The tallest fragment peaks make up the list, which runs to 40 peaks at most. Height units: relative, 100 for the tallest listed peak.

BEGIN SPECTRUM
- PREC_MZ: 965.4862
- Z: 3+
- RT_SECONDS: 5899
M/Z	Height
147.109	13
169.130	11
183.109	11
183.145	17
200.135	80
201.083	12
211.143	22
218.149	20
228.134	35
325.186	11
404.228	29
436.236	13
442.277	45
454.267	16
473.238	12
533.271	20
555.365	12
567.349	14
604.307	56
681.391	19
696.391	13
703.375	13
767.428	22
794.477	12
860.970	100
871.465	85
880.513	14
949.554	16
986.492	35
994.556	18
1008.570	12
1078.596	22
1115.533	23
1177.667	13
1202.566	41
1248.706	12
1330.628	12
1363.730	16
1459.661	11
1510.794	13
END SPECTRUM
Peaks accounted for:
mz,ion
218.149,y2+
404.228,y3+
533.271,y4+
604.307,y5+
703.375,y6+
871.465,y8+
436.236,y8++
986.492,y9+
1115.533,y10+
1202.566,y11+
1330.628,y12+
1459.661,y13+
228.134,b2+
325.186,b3+
681.391,b7+
794.477,b8+
994.556,b10+
211.143,internal LP
454.267,internal PVSGI
567.349,internal PVSGII
Best match: NLPVSGIIEALQAEEQSEDPAVAEWAK
Estimated probability: 0.99
Next best: none
Molecular formula: C127H200N32O45
Explained intensity: 52%
Bond coverage: 16 of 26
Residues the ladder does not order: N1-L2, V4-I7, E9-A10, L11-E14, P20-A21, A26-K27

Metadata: The sample was sourced from Marchantia polymorpha. Recorded for this sample: run type: fraction series; material: thallus with rhizoids; pooled conditions: Tak-1, Tak-2, Mpfer-1, Mpmri-1; extract: strong cation exchange fractionation; fraction: SCX fraction 8. Proteolysis: trypsin. Instrument used: Q Exactive Plus. Fragmentation used: HCD.